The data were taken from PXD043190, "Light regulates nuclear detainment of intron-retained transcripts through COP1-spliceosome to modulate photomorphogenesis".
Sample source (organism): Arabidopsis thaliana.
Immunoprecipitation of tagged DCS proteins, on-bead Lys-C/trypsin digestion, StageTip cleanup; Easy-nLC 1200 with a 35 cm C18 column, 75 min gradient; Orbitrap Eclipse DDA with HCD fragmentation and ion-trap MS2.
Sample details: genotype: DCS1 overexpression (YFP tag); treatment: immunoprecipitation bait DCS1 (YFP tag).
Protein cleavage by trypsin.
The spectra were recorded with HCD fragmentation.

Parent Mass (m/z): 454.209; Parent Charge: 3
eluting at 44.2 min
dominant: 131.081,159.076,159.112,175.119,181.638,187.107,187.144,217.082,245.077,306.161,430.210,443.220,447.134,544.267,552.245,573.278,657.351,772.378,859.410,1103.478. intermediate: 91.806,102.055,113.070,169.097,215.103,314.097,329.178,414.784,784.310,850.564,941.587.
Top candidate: ASVDESDLTHMR
Chance of being right: 99%
Molecular formula: C54H89N17O22S; Monoisotopic mass: 1359.6089 Da; Explained intensity: 81%; Bonds covered: 9 of 11; Stretches of unproven order: A1-S2, D4-E5
Fragment ions: 175.119 is y1, 306.161 is y2, 443.220 is y3, 544.267 is y4, 657.351 is y5, 329.178 is y5^2, 772.378 is y6, 859.410 is y7, 430.210 is y7^2, 1103.478 is y9, 552.245 is y9^2, 159.076 is b2, 131.081 is a2, 159.112 is internal SV-CO, 169.097 is internal SV-H2O, 187.107 is internal SV, 215.103 is internal VD, 217.082 is internal ES, 245.077 is internal DE, 447.134 is internal DESD, 102.055 is imm(E)